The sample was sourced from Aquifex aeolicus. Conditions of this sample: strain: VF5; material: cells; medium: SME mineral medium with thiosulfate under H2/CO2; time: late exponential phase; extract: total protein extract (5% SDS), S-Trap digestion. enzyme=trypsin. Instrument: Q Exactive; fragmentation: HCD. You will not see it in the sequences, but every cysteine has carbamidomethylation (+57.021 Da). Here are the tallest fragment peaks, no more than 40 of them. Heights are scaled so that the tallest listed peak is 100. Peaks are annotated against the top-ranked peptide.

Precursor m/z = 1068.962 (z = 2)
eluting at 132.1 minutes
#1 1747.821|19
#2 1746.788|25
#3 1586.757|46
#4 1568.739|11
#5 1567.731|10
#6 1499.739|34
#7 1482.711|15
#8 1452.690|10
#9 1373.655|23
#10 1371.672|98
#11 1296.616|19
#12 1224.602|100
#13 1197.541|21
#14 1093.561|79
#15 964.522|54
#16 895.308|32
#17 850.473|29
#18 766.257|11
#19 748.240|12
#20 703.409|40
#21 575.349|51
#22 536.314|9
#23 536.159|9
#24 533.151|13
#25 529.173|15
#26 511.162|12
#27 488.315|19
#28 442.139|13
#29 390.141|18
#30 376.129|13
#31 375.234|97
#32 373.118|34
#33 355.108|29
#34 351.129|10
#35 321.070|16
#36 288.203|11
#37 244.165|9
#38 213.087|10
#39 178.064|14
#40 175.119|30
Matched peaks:
- y1, 175.12
- b2-H2O, 213.09
- y2, 288.20
- int. CC, 321.07
- b3-H2O, 373.12
- y3, 375.23
- int. CSQ, 376.13
- y4, 488.32
- b4-H2O, 533.15
- int. CCSQ, 536.16
- y5, 575.35
- y6, 703.41
- b6-H2O, 748.24
- b6, 766.26
- y7, 850.47
- b7-H2O, 895.31
- y8, 964.52
- y9, 1093.56
- y10, 1224.60
- y11, 1371.67
- y12-NH3, 1482.71
- y12, 1499.74
- y13-H2O, 1568.74
- y13, 1586.76
- y14, 1746.79
Proposed peptide: ETCCSQFMENFQSISLR
Assignment confidence: 99%
PTMs: only the fixed ones
Backbone bonds with an ion: 14 of 16
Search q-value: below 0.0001
Organism: Aquifex aeolicus
Neutral mass: 2135.909 Da
Order not fixed by the main ion series: E1-C3